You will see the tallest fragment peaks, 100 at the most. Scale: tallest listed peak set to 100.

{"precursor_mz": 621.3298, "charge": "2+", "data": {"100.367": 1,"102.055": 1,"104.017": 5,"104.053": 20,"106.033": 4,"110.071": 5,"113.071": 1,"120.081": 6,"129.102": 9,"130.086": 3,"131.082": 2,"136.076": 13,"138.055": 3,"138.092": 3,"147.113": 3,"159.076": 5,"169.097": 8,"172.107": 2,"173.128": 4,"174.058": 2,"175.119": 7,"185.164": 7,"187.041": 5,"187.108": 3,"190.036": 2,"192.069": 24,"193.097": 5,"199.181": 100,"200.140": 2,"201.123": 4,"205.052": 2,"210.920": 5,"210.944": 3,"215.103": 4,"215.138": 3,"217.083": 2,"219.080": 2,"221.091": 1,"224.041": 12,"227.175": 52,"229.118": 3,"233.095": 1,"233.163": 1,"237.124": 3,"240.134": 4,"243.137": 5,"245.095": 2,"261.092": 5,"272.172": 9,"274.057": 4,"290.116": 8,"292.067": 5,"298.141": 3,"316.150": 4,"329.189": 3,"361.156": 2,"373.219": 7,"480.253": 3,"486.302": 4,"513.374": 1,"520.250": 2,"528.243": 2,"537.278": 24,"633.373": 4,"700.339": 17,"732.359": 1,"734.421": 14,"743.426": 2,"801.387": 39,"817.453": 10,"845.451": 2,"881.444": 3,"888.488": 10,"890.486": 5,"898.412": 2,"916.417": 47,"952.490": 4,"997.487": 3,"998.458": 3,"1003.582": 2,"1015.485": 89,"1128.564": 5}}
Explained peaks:
480.253,y(4)
537.278,y(5) +G
700.339,y(6) +Y
801.387,y(7) +T
916.417,y(8) +D
1015.485,y(9) +V
1128.564,y(10) +I
227.175,b(2) +II
172.107,y(1)-NH3
520.250,y(5)-NH3
898.412,y(8)-H2O
998.458,y(9)-NH3
199.181,a(2)
187.108,int VD-CO
193.097,int YG-CO
215.103,int VD
217.083,int DT
221.091,int YG
298.141,int VDT-H2O
316.150,int VDT
136.076,imm. Y
Sequence: IIVDTYGGYAR(+14.02) [leaning]
Neutral mass: 1240.645 Da

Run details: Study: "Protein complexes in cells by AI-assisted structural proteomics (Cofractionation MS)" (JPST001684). The material is from Bacillus subtilis subsp. subtilis str. 168. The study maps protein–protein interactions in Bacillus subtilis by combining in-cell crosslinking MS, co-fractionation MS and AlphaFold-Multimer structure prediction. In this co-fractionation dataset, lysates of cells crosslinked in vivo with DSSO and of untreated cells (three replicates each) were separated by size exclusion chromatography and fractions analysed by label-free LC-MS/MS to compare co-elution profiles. Sample conditions: strain: 168. Protease for the digest: trypsin. Analysis was carried out on Q Exactive.